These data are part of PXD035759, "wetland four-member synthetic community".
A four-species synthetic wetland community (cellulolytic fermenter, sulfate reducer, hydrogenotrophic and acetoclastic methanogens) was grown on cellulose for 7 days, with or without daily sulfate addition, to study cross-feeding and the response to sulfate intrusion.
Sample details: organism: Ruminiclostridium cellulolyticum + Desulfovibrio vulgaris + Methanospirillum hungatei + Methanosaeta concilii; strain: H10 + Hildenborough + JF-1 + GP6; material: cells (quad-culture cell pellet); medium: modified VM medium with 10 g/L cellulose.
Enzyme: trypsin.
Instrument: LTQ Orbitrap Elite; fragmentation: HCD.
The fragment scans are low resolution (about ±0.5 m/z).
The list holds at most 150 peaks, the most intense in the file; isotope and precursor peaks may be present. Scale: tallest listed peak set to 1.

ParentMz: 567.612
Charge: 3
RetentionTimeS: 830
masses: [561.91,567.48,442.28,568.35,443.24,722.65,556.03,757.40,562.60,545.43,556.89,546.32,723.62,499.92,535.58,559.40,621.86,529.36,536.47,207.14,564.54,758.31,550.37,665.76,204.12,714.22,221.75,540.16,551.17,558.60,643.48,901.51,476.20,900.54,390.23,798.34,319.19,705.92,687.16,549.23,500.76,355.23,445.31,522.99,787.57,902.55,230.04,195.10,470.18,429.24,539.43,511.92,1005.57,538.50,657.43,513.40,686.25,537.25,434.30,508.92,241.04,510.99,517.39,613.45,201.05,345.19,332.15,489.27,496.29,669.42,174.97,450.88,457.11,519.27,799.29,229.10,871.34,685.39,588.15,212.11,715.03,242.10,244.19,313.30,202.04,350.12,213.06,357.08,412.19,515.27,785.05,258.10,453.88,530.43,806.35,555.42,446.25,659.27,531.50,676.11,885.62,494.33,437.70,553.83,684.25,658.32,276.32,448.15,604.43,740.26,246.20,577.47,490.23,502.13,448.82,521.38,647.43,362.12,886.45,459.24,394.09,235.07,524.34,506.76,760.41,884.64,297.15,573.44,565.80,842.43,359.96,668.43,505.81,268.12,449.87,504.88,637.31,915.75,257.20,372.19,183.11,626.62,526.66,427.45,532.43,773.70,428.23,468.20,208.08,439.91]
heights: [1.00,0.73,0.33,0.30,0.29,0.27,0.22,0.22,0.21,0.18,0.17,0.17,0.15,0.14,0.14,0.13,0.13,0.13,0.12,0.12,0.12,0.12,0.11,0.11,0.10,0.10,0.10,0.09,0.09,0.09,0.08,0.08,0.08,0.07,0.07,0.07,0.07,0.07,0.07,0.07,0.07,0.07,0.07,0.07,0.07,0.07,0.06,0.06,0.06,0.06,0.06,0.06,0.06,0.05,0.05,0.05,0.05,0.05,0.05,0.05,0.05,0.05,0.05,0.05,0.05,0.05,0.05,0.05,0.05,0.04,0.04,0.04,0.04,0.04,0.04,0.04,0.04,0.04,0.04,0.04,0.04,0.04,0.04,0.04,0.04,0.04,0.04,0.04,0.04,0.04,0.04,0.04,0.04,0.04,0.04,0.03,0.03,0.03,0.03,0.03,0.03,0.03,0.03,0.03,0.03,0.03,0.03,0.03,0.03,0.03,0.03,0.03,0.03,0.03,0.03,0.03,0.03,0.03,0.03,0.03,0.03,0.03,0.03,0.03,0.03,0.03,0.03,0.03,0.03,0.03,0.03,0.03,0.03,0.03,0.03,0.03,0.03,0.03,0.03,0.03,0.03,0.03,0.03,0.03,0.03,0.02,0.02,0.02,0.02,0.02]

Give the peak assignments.
345.19 [y3]; 442.28 [y4]; 221.75 [y4++]; 529.36 [y5]; 643.48 [y6]; 757.40 [y7]; 499.92 [y9++]; 564.54 [y10++]; 665.76 [y12++]; 722.65 [y13++]; 258.10 [b2]; 372.19 [b3]; 459.24 [b4]; 561.91 [prec-H2O+++]; 530.43 [y5 M+1]; 758.31 [y7 M+1]

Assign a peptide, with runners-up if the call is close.
QENSDELKNNSPGIR
Match confidence: high
Other possibilities: nothing close

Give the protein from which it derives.
DNA mismatch repair protein MutL (mutL, B8I2Q4, Ruminiclostridium cellulolyticum), residues 432 to 446.